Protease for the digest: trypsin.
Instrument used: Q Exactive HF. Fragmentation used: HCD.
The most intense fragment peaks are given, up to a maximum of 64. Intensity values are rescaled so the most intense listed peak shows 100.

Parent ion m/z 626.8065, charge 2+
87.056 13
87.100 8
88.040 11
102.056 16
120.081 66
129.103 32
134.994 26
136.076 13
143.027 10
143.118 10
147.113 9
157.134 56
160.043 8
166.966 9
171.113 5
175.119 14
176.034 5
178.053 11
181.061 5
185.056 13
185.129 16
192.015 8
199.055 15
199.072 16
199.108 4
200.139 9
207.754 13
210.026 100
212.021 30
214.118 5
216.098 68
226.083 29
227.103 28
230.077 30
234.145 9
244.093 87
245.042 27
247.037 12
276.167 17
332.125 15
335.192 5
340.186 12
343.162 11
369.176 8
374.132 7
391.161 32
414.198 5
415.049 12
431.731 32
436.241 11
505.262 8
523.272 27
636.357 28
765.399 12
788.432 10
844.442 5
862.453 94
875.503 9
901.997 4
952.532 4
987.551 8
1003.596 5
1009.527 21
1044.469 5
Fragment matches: y1 +K at 147.11, y2 +S at 234.15, y3 +T at 335.19, y4 +T at 436.24, y5 +S at 523.27, y6 +I at 636.36, y7 +E at 765.40, y8 +P at 862.45, y8^2 at 431.73, y9 +F at 1009.53, y9^2 at 505.26, b2 +NE at 244.09, b3 +F at 391.16, y1-18 at 129.10, y8-18 at 844.44, b2-18 at 226.08, b3-17 at 374.13, a1 at 87.06, a2 at 216.10, int(PE-28) at 199.11, int(PE) at 227.10, int(PEI) at 340.19, imm E at 102.06, imm F at 120.08
Suggested sequence: NEFPEISTTSK
Match confidence: 0.99
Competing matches: none found
Mods: none
Molecular formula: C54H85N13O21
Explained intensity: 52%
Backbone bonds with an ion: 9 of 10